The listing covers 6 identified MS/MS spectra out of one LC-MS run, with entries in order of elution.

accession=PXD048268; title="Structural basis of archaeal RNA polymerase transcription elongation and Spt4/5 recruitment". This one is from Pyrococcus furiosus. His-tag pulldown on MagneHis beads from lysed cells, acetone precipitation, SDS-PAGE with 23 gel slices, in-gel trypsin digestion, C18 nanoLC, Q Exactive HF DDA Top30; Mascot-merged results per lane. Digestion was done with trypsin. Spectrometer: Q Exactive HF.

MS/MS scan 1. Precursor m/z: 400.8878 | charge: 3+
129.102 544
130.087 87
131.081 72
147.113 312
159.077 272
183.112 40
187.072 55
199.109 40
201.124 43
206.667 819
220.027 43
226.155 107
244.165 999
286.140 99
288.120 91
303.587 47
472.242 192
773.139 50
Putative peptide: TGEVVKEVDPK
Conf.: 0.90
Matched peaks:
129.102 544 y1-18
130.087 87 y1-17
131.081 72 a2
147.113 312 y1
159.077 272 b2
183.112 40 ?
187.072 55 GE internal
199.109 40 ?
201.124 43 ?
206.667 819 ?
220.027 43 ?
226.155 107 y2-18
244.165 999 y2
286.140 99 GEV internal
288.120 91 b3
303.587 47 ?
472.242 192 KEVD internal
773.139 50 ?

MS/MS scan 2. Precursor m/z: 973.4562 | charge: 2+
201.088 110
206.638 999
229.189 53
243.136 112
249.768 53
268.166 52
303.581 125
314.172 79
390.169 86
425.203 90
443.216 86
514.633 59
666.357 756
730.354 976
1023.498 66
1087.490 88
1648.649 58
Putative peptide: EALEIM(ox)GVAGGGDPPGM(ox)NAK
Conf.: 0.90
Matched peaks:
201.088 110 b2
206.638 999 ?
229.189 53 ?
243.136 112 ?
249.768 53 ?
268.166 52 ?
303.581 125 ?
314.172 79 b3
390.169 86 EIM(ox) internal
425.203 90 b4-18
443.216 86 b4
514.633 59 ?
666.357 756 y7-64
730.354 976 y7
1023.498 66 ?
1087.490 88 y12
1648.649 58 ?

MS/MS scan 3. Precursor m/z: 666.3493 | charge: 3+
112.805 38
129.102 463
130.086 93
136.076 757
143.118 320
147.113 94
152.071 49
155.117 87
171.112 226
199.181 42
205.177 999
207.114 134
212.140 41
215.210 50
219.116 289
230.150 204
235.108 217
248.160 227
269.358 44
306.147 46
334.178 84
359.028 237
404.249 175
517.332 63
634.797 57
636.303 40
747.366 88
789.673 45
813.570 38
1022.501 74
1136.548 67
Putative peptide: VAYAVTKQDDM(ox)ELIGVTK
Conf.: 0.90
Matched peaks:
112.805 38 ?
129.102 463 y1-18
130.086 93 y1-17
136.076 757 imm(Y)
143.118 320 a2
147.113 94 y1
152.071 49 ?
155.117 87 ?
171.112 226 b2
199.181 42 ?
205.177 999 ?
207.114 134 AY-28 internal
212.140 41 ?
215.210 50 ?
219.116 289 ?
230.150 204 y2-18
235.108 217 AY internal
248.160 227 y2
269.358 44 ?
306.147 46 ?
334.178 84 b3
359.028 237 ?
404.249 175 y4
517.332 63 y5
634.797 57 ?
636.303 40 ?
747.366 88 ?
789.673 45 ?
813.570 38 ?
1022.501 74 ?
1136.548 67 y10

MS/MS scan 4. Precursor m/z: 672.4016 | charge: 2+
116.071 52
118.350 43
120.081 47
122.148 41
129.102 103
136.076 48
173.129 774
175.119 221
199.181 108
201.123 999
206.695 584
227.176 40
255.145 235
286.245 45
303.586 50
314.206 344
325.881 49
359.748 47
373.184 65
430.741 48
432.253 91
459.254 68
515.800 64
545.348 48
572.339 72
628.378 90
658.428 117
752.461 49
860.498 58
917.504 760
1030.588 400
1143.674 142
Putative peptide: SILLGSDIIKER
Conf.: 0.99
Matched peaks:
116.071 52 ?
118.350 43 ?
120.081 47 ?
122.148 41 ?
129.102 103 ?
136.076 48 ?
173.129 774 a2
175.119 221 y1
199.181 108 IL-28 internal
201.123 999 b2
206.695 584 ?
227.176 40 IL internal
255.145 235 ?
286.245 45 ?
303.586 50 ?
314.206 344 b3
325.881 49 ?
359.748 47 ?
373.184 65 ?
430.741 48 y7^2
432.253 91 y3
459.254 68 y8^2
515.800 64 y9^2
545.348 48 y4
572.339 72 y10^2
628.378 90 ?
658.428 117 y5
752.461 49 ?
860.498 58 y7
917.504 760 y8
1030.588 400 y9
1143.674 142 y10

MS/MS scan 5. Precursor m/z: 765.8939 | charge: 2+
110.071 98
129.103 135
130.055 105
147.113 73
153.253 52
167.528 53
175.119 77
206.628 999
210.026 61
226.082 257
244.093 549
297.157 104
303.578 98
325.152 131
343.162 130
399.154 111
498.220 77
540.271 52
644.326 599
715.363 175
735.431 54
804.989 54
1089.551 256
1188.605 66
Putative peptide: ENVVGGFIAPGDEVK
Conf.: 0.90
Matched peaks:
110.071 98 ?
129.103 135 y1-18
130.055 105 ?
147.113 73 y1
153.253 52 ?
167.528 53 ?
175.119 77 ?
206.628 999 ?
210.026 61 ?
226.082 257 b2-18
244.093 549 b2
297.157 104 ?
303.578 98 ?
325.152 131 b3-18
343.162 130 b3
399.154 111 PGDE internal
498.220 77 PGDEV internal
540.271 52 ?
644.326 599 y6
715.363 175 y7
735.431 54 ?
804.989 54 ?
1089.551 256 y11
1188.605 66 ?

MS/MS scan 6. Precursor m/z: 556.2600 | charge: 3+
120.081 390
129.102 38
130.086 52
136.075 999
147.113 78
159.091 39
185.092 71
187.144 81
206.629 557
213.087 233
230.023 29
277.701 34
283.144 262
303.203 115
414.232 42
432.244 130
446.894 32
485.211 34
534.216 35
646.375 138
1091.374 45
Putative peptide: FYPDYDGYTIEGVK
Conf.: 0.90
Matched peaks:
120.081 390 imm(F)
129.102 38 y1-18
130.086 52 y1-17
136.075 999 imm(Y)
147.113 78 y1
159.091 39 ?
185.092 71 PD-28 internal
187.144 81 ?
206.629 557 ?
213.087 233 PD internal
230.023 29 ?
277.701 34 ?
283.144 262 a2
303.203 115 y3
414.232 42 y4-18
432.244 130 y4
446.894 32 ?
485.211 34 ?
534.216 35 ?
646.375 138 y6
1091.374 45 ?